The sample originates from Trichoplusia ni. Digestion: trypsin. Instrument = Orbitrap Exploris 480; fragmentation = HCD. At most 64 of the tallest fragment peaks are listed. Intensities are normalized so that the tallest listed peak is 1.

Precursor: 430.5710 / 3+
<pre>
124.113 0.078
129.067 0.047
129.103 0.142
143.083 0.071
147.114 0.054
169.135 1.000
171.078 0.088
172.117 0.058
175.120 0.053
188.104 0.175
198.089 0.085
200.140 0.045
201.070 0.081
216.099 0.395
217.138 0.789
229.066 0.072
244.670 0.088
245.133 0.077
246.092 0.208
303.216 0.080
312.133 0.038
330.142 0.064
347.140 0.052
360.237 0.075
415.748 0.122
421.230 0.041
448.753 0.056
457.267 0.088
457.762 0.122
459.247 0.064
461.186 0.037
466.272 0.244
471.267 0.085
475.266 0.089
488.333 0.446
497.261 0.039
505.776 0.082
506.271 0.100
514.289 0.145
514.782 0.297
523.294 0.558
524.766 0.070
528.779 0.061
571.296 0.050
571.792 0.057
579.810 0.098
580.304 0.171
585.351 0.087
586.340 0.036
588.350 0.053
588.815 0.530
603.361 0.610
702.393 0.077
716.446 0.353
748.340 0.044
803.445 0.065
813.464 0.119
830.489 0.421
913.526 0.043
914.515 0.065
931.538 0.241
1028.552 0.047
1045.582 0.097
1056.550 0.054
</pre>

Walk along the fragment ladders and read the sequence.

Precursor m/z 430.5710 at 3+ works out to 1288.691 Da neutral mass.

Take water plus a proton (19.018) as the start and read the y series from the C-terminus:
y1 147.114: +128.096 = K
y2 303.216: +156.102 = R
y4 488.333: +185.117 = a gap that could be G + K
y5 603.361: +115.028 = D
y6 716.446: +113.085 = L/I
y7 830.489: +114.043 = N
y8 931.538: +101.049 = T
y9 1045.582: +114.044 = N
From: last y ion; to: whole peptide (MH+); difference: 244.12 = a gap that could be F + P, or L/I + M

Combined: {244.12}NTNLD{185.117}RK. These steps give only the mass of each gap. Mass does not tell L from I, so L stands for either.

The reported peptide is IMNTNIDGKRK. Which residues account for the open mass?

IM weighs 244.125, for the gap of 244.12.
GK weighs 185.116, for the gap of 185.117.
Whole peptide: calculated 1288.692 Da, measured 1288.691.

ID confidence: 0.99
Peak annotations: 217.138 [a2], 603.361 [y5], 523.294 [y9++], 588.815 [y10++], 488.333 [y4], 830.489 [y7], 216.099 [internal NT], 716.446 [y6], 514.782 [y9-NH3++], 466.272 [y8++], 931.538 [y8], 246.092 [internal MN], 188.104 [internal NT-CO], 580.304 [y10-NH3++], 514.289 [y9-H2O++], 129.103 [y1-H2O], 415.748 [y7++], 457.762 [y8-NH3++], 813.464 [y7-NH3], 579.810 [y10-H2O++], 1045.582 [y9], 457.267 [y8-H2O++], 244.670 [y4++], 585.351 [y5-H2O], 198.089 [internal NT-H2O], 303.216 [y2], 245.133 [b2], 914.515 [y8-NH3], 330.142 [internal NTN], 147.114 [y1], 347.140 [internal MNT], 1028.552 [y9-NH3], 913.526 [y8-H2O], 312.133 [internal NTN-H2O], 461.186 [internal MNTN], 586.340 [y5-NH3]